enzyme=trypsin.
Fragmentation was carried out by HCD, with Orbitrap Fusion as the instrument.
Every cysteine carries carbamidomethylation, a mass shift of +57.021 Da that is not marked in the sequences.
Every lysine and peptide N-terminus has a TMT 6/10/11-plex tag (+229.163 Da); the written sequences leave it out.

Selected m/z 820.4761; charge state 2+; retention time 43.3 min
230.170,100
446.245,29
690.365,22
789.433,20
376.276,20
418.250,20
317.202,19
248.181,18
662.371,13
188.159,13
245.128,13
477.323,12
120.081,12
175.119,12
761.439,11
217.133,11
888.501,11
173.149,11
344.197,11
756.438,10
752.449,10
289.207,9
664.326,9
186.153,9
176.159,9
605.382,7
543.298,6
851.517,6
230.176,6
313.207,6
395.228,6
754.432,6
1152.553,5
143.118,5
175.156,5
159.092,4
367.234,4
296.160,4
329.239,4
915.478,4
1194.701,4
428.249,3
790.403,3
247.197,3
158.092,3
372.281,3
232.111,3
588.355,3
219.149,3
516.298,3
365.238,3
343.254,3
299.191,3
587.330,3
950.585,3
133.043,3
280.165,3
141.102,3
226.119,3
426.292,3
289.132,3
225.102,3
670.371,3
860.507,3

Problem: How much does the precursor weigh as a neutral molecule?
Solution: 1638.938 Da = 2 × (m/z − 1.00728).

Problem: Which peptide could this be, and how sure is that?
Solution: SEPFVVFQTK
Match confidence: 99%

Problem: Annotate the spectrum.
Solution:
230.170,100 whole tag
446.245,29 b2
690.365,22 b4
789.433,20 b5
376.276,20 y1
418.250,20 a2
317.202,19 b1
248.181,18 none
662.371,13 a4
188.159,13 none
245.128,13 none
477.323,12 y2
120.081,12 imm F
175.119,12 none
761.439,11 a5
217.133,11 none
888.501,11 b6
173.149,11 none
344.197,11 internal PFV
756.438,10 none
752.449,10 y4
289.207,9 a1
664.326,9 none
186.153,9 none
176.159,9 none
605.382,7 y3
543.298,6 b3
851.517,6 y5
230.176,6 none
313.207,6 none
395.228,6 none
754.432,6 none
1152.553,5 none
143.118,5 none
175.156,5 none
159.092,4 none
367.234,4 none
296.160,4 none
329.239,4 none
915.478,4 none
1194.701,4 y8
428.249,3 none
790.403,3 none
247.197,3 none
158.092,3 none
372.281,3 none
232.111,3 none
588.355,3 y3-NH3
219.149,3 none
516.298,3 none
365.238,3 none
343.254,3 none
299.191,3 none
587.330,3 none
950.585,3 y6
133.043,3 none
280.165,3 none
141.102,3 none
226.119,3 none
426.292,3 none
289.132,3 none
225.102,3 none
670.371,3 none
860.507,3 a6

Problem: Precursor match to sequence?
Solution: theoretical_mz=820.4766; error=-0.6 ppm.

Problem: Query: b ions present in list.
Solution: b1, b2, b3, b4, b5 and b6.

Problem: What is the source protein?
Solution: Transmembrane protein 132E (Tmem132e, A0A096MJF9), residues 76 to 85.

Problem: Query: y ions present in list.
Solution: y1, y2, y3, y4, y5, y6 and y8.